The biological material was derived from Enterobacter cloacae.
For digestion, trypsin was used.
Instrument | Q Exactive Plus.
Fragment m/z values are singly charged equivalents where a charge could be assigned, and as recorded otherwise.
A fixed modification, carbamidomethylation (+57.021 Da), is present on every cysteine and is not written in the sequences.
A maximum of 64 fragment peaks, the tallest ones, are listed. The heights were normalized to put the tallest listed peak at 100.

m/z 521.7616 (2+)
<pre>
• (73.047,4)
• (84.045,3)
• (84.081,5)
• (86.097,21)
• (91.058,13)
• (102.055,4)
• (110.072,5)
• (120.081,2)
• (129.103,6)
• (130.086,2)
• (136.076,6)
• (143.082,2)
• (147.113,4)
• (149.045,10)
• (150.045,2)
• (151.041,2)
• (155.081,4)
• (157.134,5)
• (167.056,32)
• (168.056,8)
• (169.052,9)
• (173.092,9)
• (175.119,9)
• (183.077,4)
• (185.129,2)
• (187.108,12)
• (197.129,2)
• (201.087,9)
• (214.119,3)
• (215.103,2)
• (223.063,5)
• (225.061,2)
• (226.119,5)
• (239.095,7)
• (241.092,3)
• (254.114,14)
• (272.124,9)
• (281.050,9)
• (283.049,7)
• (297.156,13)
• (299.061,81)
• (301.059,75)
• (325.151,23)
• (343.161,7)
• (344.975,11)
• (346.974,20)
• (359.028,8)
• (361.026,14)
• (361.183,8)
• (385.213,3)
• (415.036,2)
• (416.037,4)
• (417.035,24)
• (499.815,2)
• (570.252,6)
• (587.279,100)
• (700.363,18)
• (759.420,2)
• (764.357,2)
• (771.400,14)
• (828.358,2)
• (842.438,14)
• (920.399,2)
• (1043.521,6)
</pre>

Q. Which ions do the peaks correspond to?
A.
* 84.045 = imm(E-H2O)
* 86.097 = imm(L/I)
* 102.055 = a_1
* 173.092 = a_2
* 175.119 = y_1
* 183.077 = b_2-H2O
* 201.087 = b_2
* 214.119 = internal AAA
* 254.114 = b_3-H2O
* 272.124 = b_3
* 325.151 = b_4-H2O
* 343.161 = b_4
* 361.183 = y_3
* 570.252 = y_5-NH3
* 587.279 = y_5
* 700.363 = y_6
* 771.400 = y_7
* 842.438 = y_8

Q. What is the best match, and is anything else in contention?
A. EAAALPEGER
Probability correct: 99%
Close rivals: -

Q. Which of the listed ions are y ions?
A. y1, y3, y5, y6, y7 and y8.

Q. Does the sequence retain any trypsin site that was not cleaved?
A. Missed sites: 0.

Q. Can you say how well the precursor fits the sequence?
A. m/z (calc) = 521.7618; error = -0.4 ppm.

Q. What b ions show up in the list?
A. b2, b3 and b4.